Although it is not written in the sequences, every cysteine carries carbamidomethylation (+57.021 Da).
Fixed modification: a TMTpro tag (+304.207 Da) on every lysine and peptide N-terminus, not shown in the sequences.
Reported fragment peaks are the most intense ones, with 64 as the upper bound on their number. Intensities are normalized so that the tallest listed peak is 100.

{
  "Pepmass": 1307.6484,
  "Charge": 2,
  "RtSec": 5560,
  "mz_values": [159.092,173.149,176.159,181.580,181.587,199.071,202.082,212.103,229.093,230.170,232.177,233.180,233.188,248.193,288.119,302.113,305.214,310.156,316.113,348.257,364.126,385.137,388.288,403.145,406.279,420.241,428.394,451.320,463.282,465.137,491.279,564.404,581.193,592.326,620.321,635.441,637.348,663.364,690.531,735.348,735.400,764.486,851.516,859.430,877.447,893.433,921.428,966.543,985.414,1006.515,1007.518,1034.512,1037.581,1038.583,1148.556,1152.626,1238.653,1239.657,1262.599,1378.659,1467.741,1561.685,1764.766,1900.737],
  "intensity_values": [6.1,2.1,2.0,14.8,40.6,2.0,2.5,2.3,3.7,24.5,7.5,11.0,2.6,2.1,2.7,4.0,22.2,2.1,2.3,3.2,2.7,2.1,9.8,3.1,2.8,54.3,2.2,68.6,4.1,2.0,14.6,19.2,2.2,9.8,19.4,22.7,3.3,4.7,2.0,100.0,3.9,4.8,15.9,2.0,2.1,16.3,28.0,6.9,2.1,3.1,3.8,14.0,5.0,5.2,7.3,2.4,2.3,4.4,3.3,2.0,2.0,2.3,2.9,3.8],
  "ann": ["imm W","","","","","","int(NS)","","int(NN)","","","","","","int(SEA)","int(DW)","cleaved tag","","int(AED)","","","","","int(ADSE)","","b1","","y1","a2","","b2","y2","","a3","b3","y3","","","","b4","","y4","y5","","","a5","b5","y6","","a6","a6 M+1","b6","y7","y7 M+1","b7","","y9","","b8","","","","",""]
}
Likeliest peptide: DAEDWLNNNSNADSEALK
Match confidence: 99%
Mass error: +0.7 ppm | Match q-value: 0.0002 | Residues the ladder does not order: S10-N11

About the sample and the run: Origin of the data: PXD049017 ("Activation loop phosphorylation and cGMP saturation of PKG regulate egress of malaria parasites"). Biological source: Plasmodium falciparum 3D7. The study examines how stimulation loop phosphorylation (T695) and cGMP binding regulate the Plasmodium falciparum cGMP-dependent protein kinase PKG during egress. Schizonts from a PKG-GFP control line and rapamycin-treated T695A and T695E mutant lines were synchronised with compound 2, released for 15 minutes, and profiled by TMTpro 18-plex phosphoproteomics. All conditions are mixed in each run. Recorded for this sample: strain: 3D7; material: schizonts; treatment: compound 2 for 2 h then washout for 15 min; extract: phosphopeptides (SMOAC TiO2 and Fe-NTA), high pH reversed-phase fraction; tmt mix: PKG-GFP control, pkg T695A and pkg T695E lines (rapamycin treated), 3 biological x 2 technical replicates; fraction: 4. Peptides were generated by digestion with trypsin. Fragment spectra were generated by HCD and measured on Orbitrap Eclipse.